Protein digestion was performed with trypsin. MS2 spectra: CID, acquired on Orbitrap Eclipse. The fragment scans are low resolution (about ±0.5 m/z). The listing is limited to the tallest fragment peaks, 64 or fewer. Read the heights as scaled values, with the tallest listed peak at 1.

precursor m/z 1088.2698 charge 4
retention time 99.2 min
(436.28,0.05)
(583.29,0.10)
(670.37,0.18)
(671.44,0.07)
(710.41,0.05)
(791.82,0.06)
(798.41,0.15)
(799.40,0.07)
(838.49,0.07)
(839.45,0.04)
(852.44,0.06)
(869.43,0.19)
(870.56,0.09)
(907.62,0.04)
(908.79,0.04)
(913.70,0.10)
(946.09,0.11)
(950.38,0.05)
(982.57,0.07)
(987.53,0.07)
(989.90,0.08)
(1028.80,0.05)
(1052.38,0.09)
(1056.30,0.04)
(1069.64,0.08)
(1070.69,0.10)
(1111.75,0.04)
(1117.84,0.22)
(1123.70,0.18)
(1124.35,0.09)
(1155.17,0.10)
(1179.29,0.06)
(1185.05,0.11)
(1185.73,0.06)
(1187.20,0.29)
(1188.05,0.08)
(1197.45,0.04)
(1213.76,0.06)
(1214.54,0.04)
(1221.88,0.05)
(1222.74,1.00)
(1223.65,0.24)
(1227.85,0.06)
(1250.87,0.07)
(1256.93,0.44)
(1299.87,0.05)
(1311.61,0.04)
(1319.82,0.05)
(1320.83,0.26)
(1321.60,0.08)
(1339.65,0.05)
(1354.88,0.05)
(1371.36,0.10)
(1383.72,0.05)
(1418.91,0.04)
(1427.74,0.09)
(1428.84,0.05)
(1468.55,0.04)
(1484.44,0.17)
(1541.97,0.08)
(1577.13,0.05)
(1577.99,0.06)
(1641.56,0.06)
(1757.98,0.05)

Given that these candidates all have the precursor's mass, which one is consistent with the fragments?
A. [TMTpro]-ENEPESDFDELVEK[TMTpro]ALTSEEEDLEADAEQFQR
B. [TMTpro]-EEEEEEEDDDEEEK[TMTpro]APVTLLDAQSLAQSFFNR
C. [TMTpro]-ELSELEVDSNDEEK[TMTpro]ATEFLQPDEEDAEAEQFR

B fits best. Count the b and y ions that match: 6 for A, 20 for B and 2 for C.

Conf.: firm
Peaks accounted for: y3 436.28; y4 583.29; y5 670.37; y5 isotope 671.44; y6 798.41; y6 isotope 799.40; y7-17 852.44; y7 869.43; y7 isotope 870.56; b5 950.38; y8 982.57; y9-17 1052.38; y9 1069.64; b14^2 1187.20; b15^2 1222.74; b17-18^2 1311.61; b17^2 1320.83; b18^2 1371.36; y12 1383.72; b19^2 1427.74; b20^2 1484.44; b21^2 1541.97; b23^2 1641.56